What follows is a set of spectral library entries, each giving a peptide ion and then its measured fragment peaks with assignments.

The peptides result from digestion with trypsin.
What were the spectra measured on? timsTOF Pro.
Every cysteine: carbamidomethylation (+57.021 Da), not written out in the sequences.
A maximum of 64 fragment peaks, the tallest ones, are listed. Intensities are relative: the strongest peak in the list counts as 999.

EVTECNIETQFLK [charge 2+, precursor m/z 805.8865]
249.101,241
275.067,244
330.162,229 (b3+)
357.173,166 (internal NIE)
360.191,200
395.194,205
407.261,436 (y3+)
408.386,168
416.215,192
423.182,187
475.232,220
488.309,181
502.229,146
506.212,171
518.292,148 (y4-NH3+)
521.172,195
569.276,148
576.792,287 (y9++)
577.730,307
605.292,266
612.357,227
615.349,173
618.241,270
625.780,212
632.787,149 (y10-NH3++)
633.329,197
636.366,999 (y5+)
637.269,148
637.378,144
641.305,412 (y10++)
642.256,176
674.378,181
691.826,176 (y11++)
692.833,192
693.324,158
706.347,175
714.241,148
715.256,170 (b6-H2O+)
741.356,387 (y12++)
743.394,165
746.316,151
749.823,176
765.404,346 (y6+)
766.410,409
783.821,181
789.409,178
796.389,217
796.875,193 (precursor-H2O++)
798.366,190
808.386,166
848.348,261
865.138,226
878.486,183 (y7+)
960.378,148
964.426,293
992.535,173 (y8+)
993.533,183 (y8+ iso1)
1008.462,192
1057.517,148
1064.487,305
1110.552,327
1143.576,389
1236.672,153
1283.596,159
Probability: 99%

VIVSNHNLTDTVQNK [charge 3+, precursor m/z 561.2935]
305.192,168
318.140,140
337.146,136
354.180,113
371.203,129 (y3-H2O+)
372.172,180
410.523,158
414.171,156
430.495,151
437.143,107
438.201,118
440.960,127
465.208,141
467.540,166
476.043,154
476.060,119
484.605,151
497.030,166
498.251,168
518.052,143
528.216,130
531.488,121
533.115,116
536.215,133
536.265,110
545.248,266
552.244,353
553.669,121
567.257,118
585.289,272 (y10++)
589.314,135
589.328,138 (y5+)
621.271,127
665.324,365
677.817,145
678.265,186
679.974,128
685.834,467 (y12++)
688.268,106
691.809,148
692.539,178
704.344,336
704.369,200 (y6+)
717.836,120
724.767,117
726.849,286 (y13-NH3++)
735.344,128
735.365,695 (y13++)
735.861,999 (y13++ iso1)
737.855,119
752.880,156
767.378,160
770.347,161
782.339,120
784.384,141
805.395,474 (y7+)
816.365,114
831.240,112
846.389,106
879.441,107
919.469,136
967.485,108
1032.531,294 (y9+)
1063.517,105
Probability: 99%

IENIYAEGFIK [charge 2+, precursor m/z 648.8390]
243.131,292 (b2+)
281.154,512
319.174,260
326.188,343
334.107,352
357.179,532 (b3+)
418.186,335
422.270,596
425.134,255
436.193,246
464.282,492 (y4+)
486.703,409
495.285,278
500.343,249
502.254,272
509.270,332
513.216,263
513.231,364
533.284,355
557.173,283
557.316,309
569.238,458
588.740,352
589.696,306
592.259,326
593.766,338
611.963,455
611.975,278
614.293,249
627.357,280
632.265,349
635.309,292
640.248,306
640.310,604
645.312,278
654.947,280
664.358,779 (y6+)
670.308,355
681.355,378
716.353,280
738.163,312
741.986,278
751.296,309
755.356,747
758.431,329
760.299,283
790.439,498
810.414,338
810.868,323
827.419,999 (y7+)
833.421,258
838.407,278
906.525,263
913.426,338
926.436,312
943.497,338
999.581,252
1020.488,286
1035.411,266
1054.548,899 (y9+)
1082.485,289
1083.487,349
1154.531,378
1183.593,320 (y10+)
Probability: 99%

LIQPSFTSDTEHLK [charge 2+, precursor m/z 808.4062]
227.169,71
227.177,120 (b2+)
256.142,94
286.154,69
310.207,99
354.982,64
355.231,255 (b3+)
356.363,90
380.191,93 (internal EHL)
397.248,74 (y3+)
452.277,64 (b4+)
457.233,84
482.258,87
489.177,62
521.252,80
539.217,64
539.321,135 (b5+)
541.319,63
544.236,131
556.729,118
557.230,129
582.767,91 (y10++)
588.244,62
613.274,78
622.278,78
622.795,99 (y11-NH3++)
627.336,196 (y5+)
631.300,391 (y11++)
635.108,63
648.801,116
679.341,65
686.323,815 (y12-H2O++)
686.821,999 (y12-NH3++)
687.339,70
695.329,609 (y12++)
703.670,80
729.202,65
743.355,66 (y13-NH3++)
747.296,90
752.368,98
763.359,80
786.436,78
788.463,73
799.886,102
799.900,69 (precursor-NH3++)
800.396,122 (precursor-NH3++ iso1)
810.423,69
811.401,194 (y7-H2O+)
811.850,97
829.392,277 (y7+)
842.495,76
895.369,64
930.443,397 (y8+)
931.445,466 (y8+ iso1)
980.468,68
1056.439,79
1079.511,64
1118.478,66
1164.555,64 (y10+)
1216.143,84
1243.585,100 (y11-H2O+)
1261.599,760 (y11+)
1263.575,146
1374.636,88
Probability: 99%